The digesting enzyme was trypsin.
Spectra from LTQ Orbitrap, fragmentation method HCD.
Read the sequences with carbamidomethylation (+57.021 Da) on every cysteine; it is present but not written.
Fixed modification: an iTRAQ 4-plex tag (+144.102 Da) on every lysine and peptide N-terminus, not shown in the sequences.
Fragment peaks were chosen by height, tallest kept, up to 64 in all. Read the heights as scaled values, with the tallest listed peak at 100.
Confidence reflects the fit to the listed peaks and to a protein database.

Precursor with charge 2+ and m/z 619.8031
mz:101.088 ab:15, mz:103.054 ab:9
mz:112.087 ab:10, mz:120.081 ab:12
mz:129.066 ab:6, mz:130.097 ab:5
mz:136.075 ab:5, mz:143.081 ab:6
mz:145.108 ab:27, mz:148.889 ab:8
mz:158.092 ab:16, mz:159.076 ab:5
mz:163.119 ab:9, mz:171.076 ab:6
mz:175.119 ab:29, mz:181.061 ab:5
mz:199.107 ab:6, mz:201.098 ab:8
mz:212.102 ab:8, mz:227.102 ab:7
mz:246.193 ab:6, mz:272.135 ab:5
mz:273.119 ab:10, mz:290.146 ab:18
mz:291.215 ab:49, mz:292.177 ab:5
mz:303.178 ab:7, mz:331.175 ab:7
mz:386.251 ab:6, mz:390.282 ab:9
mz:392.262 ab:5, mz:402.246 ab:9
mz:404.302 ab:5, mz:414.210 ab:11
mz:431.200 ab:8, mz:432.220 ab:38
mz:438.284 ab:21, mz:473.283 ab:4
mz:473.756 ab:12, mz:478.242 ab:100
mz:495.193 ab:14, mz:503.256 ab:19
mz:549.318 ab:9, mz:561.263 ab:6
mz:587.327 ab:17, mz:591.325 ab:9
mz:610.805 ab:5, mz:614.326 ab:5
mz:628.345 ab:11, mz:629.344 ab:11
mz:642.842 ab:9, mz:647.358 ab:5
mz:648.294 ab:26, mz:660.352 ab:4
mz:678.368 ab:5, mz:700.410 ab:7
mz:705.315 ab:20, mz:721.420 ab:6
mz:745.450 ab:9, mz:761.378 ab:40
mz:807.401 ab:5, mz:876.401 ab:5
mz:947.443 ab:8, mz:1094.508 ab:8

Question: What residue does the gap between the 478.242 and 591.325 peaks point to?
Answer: Gap: 113.083 | Match: leucine or isoleucine (L/I) | Residue mass: 113.084

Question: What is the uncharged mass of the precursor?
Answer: Take the m/z, subtract 1.00728, multiply what remains by 2, and you get 1237.592 Da.

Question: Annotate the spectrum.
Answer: 112.087 = R-NH3 immonium | 120.081 = F immonium | 143.081 = internal-AA | 145.108 = tag ion | 158.092 = y1-NH3 | 175.119 = y1 | 272.135 = y2-H2O | 273.119 = y2-NH3 | 290.146 = y2 | 292.177 = b1 | 414.210 = y4-H2O | 432.220 = y4 | 478.242 = b3 | 561.263 = y5 | 591.325 = b4 | 610.805 = precursor-H2O^2 | 648.294 = y6 | 660.352 = b5-H2O | 761.378 = y7 | 807.401 = b6 | 876.401 = y8 | 947.443 = y9

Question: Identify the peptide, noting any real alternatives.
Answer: FADLSEAAN(+0.98)R
Confidence: 0.90

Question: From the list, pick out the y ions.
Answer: y1, y2, y4, y5, y6, y7, y8 and y9.

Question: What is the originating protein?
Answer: Vimentin (VIM, P08670), residues 295 to 304.

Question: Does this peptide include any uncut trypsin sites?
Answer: None were missed.